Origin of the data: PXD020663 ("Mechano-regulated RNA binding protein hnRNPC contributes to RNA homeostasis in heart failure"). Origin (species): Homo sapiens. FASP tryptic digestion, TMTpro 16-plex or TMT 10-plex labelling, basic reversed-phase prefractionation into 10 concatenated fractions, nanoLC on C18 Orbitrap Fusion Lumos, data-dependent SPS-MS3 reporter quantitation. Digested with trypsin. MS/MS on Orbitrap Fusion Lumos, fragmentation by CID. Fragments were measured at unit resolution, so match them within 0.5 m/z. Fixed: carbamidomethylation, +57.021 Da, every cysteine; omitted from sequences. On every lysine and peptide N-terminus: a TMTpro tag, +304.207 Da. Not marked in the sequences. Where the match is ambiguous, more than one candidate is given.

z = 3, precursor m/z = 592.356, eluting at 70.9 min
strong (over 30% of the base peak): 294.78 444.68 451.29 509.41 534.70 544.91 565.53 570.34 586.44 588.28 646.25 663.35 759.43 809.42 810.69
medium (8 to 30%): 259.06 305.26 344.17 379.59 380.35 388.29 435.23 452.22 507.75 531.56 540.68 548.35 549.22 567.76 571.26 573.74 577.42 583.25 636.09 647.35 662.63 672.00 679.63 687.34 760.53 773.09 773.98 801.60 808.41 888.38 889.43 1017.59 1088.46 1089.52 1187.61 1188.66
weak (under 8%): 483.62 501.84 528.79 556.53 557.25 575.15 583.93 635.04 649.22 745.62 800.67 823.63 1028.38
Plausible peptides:
  LLDIEEAVHK (confidence 99%)
Formula: C68[13C]14H137N15[15N]4O23
Calculated monoisotopic mass: 1774.0486 Da
Bond coverage: 8 of 9
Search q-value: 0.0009
Protein match: Xin actin-binding repeat-containing protein 1 (XIRP1, Q702N8)
Location: 1547-1556
Stretches of unproven order: L2-D3
Marked peaks: 294.78: y2++; 451.29: y1; 509.41: b6++; 586.44: precursor-H2O+++; 565.53: y7++; 444.68: b5++ or y5++; 646.25: b3; 663.35: b9++; 588.28: y2; 570.34: y2-H2O; 544.91: b7++; 759.43: b4; 1187.61: b8; 452.22: y1 isotope; 888.38: b5; 1188.66: b8 isotope; 1088.46: b7; 344.17: y3++; 1089.52: b7 isotope; 571.26: y2-H2O isotope; 647.35: b3 isotope; 687.34: y3; 1017.59: b6; 889.43: b5 isotope; 679.63: y9++